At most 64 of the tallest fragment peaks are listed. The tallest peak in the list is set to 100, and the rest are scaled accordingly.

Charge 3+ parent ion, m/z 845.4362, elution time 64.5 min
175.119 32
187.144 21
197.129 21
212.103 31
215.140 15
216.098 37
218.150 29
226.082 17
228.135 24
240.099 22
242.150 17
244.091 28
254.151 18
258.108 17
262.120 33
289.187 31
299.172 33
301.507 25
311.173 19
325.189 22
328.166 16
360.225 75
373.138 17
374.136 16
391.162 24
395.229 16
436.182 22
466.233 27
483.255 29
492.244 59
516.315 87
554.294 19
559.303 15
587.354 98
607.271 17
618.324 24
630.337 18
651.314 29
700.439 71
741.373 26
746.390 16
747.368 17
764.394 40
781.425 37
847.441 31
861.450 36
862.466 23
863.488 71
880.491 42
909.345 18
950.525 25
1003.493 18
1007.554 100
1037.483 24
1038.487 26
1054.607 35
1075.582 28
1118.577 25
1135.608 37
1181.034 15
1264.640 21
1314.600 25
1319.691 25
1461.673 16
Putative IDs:
* TGPNIANLVFNEEQGSYLAGVAAAK [99%]
Mods: none
Bonds covered: 15 of 24
Species: Streptomyces peucetius
Precursor neutral mass: 2533.287 Da
What each peak is:
218.150 y2
289.187 y3
360.225 y4
516.315 y6
587.354 y7
700.439 y8
863.488 y9
950.525 y10
1007.554 y11
1135.608 y12
1264.640 y13
483.255 b5
554.294 b6
781.425 b8
880.491 b9
1118.577 y12-NH3
559.303 y12-H2O^2
466.233 b5-NH3
651.314 b7-NH3
764.394 b8-NH3
862.466 b9-H2O
228.135 a3
212.103 internal-PN
216.098 internal-NE-CO
226.082 internal-NE-H2O
240.099 internal-EQ-H2O
242.150 internal-LAG
244.091 internal-NE
258.108 internal-EQ
262.120 internal-FN
299.172 internal-NIA
325.189 internal-PNI
373.138 internal-NEE
391.162 internal-FNE
436.182 internal-QGSY

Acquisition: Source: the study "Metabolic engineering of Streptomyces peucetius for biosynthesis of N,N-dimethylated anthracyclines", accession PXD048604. The sample was obtained from Streptomyces peucetius subsp. caesius. Proteins were subjected to digestion with trypsin. Fragmentation by HCD; spectra measured on Q Exactive HF.